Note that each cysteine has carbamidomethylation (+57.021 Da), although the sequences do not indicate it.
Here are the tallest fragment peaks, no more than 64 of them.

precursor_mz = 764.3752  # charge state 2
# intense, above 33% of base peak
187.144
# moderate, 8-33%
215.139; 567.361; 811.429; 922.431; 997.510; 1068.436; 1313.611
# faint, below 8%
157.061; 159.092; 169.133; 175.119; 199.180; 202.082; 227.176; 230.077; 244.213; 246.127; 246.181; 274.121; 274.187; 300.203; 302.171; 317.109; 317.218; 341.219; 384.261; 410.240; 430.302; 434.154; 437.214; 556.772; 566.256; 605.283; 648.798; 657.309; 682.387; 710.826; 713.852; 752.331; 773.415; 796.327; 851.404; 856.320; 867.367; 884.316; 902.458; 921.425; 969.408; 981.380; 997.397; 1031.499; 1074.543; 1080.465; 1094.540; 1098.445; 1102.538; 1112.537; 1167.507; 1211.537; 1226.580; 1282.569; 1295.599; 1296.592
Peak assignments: 246.181 is y2 +VK, 317.218 is y3 +A, 430.302 is y4 +L, 567.361 is y5 +H, 682.387 is y6 +D, 811.429 is y7 +E, 997.510 is y8 +W, 1112.537 is y9 +D, 556.772 is y9++, 1226.580 is y10 +N, 1313.611 is y11 +S, 657.309 is y11++, 713.852 is y12++ +I, 215.139 is b2 +TI, 302.171 is b3 +S, 1098.445 is b9, 1211.537 is b10 +L, 1282.569 is b11 +A, 605.283 is y10-NH3++, 1295.599 is y11-H2O, 1296.592 is y11-NH3, 648.798 is y11-NH3++, 187.144 is a2, 202.082 is int(SN), 230.077 is int(ND), 317.109 is int(SND), 437.214 is int(DHLA), 159.092 is imm(W)
Hits:
* TISNDWEDHLAVK | 99%
Monoisotopic mass: 1526.7365 Da
Precursor error: -0.4 ppm
Bonds covered: 11 of 12

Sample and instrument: The biological source of the sample is Entamoeba histolytica HM-1:IMSS. Experimental condition: strain: HM-1:IMSS; material: trophozoites; genotype: empty vector (pEhEx-HA mock); treatment: DSP crosslinking; medium: BIS medium; extract: anti-HA co-immunoprecipitation eluate. Cleaved with trypsin. Run on Orbitrap Fusion Lumos.